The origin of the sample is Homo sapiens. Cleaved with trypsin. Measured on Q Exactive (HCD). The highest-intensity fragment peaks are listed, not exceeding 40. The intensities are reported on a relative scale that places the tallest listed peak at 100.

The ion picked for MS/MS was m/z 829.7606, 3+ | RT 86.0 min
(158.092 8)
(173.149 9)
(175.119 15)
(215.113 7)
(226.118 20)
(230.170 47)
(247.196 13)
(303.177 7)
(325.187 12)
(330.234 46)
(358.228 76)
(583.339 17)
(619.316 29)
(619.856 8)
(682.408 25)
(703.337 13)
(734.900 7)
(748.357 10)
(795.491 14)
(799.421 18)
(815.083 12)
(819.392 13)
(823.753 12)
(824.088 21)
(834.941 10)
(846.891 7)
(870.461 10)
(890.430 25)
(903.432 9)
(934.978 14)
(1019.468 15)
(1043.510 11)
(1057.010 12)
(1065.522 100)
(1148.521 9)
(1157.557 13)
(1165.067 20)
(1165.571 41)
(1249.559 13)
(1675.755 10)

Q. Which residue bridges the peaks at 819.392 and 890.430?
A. Between the peaks lies a gap of 71.038, matching alanine (A), for which the residue mass is 71.037.

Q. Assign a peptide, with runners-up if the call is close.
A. {"(tmt)-QPQVLGTERTEEAAESQTAGR": "99%"}

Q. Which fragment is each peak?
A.
- y20++, 1065.52
- b1, 358.23
- cleaved tag, 230.17
- a1, 330.23
- y6, 619.32
- y9, 890.43
- b4, 682.41
- precursor-NH3+++, 824.09
- int. PQ, 226.12
- b12++, 799.42
- b3, 583.34
- y1, 175.12
- y10, 1019.47
- b5, 795.49
- b15++, 934.98
- y8, 819.39
- y12, 1249.56
- y13++, 703.34
- precursor-H2O+++, 823.75
- int. PQV, 325.19
- y20-NH3++, 1057.01
- y16-NH3, 1675.76
- b14++, 870.46
- b13++, 834.94
- y7, 748.36
- y11, 1148.52
- y17++, 903.43
- y1-NH3, 158.09
- b9++, 619.86
- y2-NH3, 215.11
- b11++, 734.90
- y3, 303.18
- y16++, 846.89

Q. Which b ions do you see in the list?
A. b1, b3, b4, b5, b9, b11, b12, b13, b14 and b15.